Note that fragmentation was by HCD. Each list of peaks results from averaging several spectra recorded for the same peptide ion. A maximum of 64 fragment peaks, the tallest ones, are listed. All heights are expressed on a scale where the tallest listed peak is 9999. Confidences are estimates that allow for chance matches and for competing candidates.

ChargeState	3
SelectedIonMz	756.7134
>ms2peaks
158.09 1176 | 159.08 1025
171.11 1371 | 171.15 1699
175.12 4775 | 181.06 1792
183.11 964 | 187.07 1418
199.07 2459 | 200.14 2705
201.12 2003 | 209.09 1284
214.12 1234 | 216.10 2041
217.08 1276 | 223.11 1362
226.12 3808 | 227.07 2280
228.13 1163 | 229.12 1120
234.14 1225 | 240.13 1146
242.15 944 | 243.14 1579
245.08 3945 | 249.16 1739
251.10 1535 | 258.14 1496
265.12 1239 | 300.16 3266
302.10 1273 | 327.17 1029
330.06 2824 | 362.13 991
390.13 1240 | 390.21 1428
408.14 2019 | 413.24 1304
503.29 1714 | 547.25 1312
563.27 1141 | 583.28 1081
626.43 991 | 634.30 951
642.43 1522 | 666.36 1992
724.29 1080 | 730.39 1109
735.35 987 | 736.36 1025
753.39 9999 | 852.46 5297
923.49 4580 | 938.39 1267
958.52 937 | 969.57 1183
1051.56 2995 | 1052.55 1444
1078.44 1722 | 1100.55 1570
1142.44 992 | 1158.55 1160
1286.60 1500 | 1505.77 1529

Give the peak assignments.
- 175.12: y1
- 390.21: y3
- 503.29: y4
- 666.36: y5
- 753.39: y6
- 852.46: y7
- 923.49: y8
- 1051.56: y9
- 1505.77: y13
- 245.08: b2
- 408.14: b3
- 158.09: y1-NH3
- 243.14: y4-H2O++
- 736.36: y6-NH3
- 227.07: b2-H2O
- 390.13: b3-H2O
- 217.08: a2
- 171.11: internal-AV
- 200.14: internal-LN-CO
- 216.10: internal-QS
- 223.11: internal-SY-CO
- 226.12: internal-PQ
- 228.13: internal-LN
- 240.13: internal-AVS-H2O
- 242.15: internal-LQ
- 251.10: internal-SY
- 258.14: internal-AVS
- 327.17: internal-PQT
- 583.28: internal-PQTQQ
- 1052.55: y9 iso1

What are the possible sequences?
EDYLNKPQTQQAVSYLQSR (0.99)